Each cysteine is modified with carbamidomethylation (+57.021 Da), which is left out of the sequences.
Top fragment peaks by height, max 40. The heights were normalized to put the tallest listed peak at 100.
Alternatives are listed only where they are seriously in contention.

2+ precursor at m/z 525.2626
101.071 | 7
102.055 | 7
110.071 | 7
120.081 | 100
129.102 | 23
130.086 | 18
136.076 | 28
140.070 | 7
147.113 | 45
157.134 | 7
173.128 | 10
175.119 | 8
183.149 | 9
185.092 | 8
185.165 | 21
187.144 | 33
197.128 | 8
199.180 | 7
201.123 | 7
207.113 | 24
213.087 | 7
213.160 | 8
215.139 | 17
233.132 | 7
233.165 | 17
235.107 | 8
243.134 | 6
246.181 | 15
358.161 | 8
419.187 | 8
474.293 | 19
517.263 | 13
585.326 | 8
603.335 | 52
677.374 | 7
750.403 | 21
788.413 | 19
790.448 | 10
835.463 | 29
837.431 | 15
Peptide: [-17.0265]-QTSFEDLVK
P(correct): 99%
Modifications: cyclisation to pyroglutamate on the N-terminus | Intensity explained: 61% | Bond coverage: 6 of 8
Marked peaks:
147.113: y1
246.181: y2
474.293: y4
603.335: y5
750.403: y6
837.431: y7
213.087: b2
129.102: y1-H2O
130.086: y1-NH3
585.326: y5-H2O
185.092: a2
185.165: LV-CO internal
207.113: SF-CO internal
213.160: LV internal
235.107: SF internal
358.161: EDL internal
101.071: imm. Q
102.055: imm. E
120.081: imm. F

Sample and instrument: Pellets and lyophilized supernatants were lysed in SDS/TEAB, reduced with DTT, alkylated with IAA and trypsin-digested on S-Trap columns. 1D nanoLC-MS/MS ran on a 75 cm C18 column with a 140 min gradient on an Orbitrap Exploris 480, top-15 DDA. The proteins had been digested by trypsin. Measured on Orbitrap Exploris 480 (HCD).